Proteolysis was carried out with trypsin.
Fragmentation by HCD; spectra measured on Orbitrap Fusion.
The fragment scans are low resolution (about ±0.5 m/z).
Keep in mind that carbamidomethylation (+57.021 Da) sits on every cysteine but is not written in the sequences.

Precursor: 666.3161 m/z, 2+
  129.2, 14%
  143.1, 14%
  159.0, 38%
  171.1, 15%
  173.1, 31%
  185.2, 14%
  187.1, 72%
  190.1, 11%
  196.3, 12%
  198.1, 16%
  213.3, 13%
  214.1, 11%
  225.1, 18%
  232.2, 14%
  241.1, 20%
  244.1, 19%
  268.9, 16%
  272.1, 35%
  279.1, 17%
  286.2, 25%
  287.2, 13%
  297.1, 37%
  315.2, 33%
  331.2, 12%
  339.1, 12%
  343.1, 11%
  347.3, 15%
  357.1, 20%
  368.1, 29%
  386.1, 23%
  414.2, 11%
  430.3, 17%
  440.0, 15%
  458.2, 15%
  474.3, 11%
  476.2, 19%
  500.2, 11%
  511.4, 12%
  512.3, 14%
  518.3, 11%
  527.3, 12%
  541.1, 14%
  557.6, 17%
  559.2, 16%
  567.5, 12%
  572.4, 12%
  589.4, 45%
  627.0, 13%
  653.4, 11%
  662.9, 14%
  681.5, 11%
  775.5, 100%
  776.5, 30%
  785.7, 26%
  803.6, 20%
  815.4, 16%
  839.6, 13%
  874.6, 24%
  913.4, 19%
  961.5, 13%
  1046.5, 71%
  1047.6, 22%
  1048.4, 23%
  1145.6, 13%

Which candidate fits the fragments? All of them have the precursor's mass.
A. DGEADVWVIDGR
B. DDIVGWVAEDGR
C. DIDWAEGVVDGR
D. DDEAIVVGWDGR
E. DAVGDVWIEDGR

Answer: E (DAVGDVWIEDGR). In terms of matched b and y ions, the counts are 4 for A, 5 for B, 2 for C, 2 for D and 13 for E.

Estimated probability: 0.99
Assigned peaks:
187.1 b2
232.2 y2
286.2 b3
315.2 a4
343.1 b4
347.3 y3
430.3 a5
458.2 b5
476.2 y4
572.4 y5-NH3
589.4 y5
775.5 y6
776.5 y6 isotope
874.6 y7
1046.5 y9
1047.6 y9 isotope
1145.6 y10